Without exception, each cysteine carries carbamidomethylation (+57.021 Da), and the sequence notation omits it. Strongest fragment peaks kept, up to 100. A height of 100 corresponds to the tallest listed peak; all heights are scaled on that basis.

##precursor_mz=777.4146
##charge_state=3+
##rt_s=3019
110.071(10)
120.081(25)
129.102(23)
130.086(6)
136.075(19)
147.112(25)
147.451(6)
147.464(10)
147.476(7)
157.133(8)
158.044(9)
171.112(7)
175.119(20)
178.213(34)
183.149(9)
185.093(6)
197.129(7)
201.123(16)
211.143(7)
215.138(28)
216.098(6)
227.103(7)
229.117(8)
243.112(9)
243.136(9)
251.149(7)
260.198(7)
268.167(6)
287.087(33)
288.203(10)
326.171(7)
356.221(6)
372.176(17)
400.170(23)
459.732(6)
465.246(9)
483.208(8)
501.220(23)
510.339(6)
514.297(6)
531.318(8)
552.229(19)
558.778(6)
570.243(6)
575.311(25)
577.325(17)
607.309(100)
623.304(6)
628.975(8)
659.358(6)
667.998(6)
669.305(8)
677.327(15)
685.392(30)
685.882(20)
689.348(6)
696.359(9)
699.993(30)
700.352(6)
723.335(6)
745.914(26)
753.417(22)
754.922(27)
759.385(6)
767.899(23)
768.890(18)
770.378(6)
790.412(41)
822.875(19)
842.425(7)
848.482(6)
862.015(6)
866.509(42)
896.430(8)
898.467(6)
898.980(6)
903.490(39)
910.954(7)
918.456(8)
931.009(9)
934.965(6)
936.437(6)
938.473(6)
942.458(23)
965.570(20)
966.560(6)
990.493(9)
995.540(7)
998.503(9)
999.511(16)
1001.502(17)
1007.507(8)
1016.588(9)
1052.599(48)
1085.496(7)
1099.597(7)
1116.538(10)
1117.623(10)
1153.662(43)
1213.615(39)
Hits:
1. HLDVPDIIITPPTPTGMM[+15.9949]LPR, probability 0.55
2. HLDVPDIIITPPTPTGM[+15.9949]MLPR, probability 0.40
Ion assignments, taking the likeliest candidate: 110.07 Imm-H, 175.12 y_1, 251.15 b_2, 326.17 internal PDI, 459.73 y_8++, 465.25 b_4, 558.78 y_10++, 575.31 y_11-CH4SO++, 607.31 y_11++, 677.33 b_6, 790.41 b_7, 903.49 b_8, 918.46 y_8, 1001.50 y_9-H2O, 1016.59 b_9, 1099.60 b_10-H2O, 1116.54 y_10, 1117.62 b_10, 1213.62 y_11

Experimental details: Acquired on Orbitrap Fusion ETD with HCD. Source: synthetic peptides.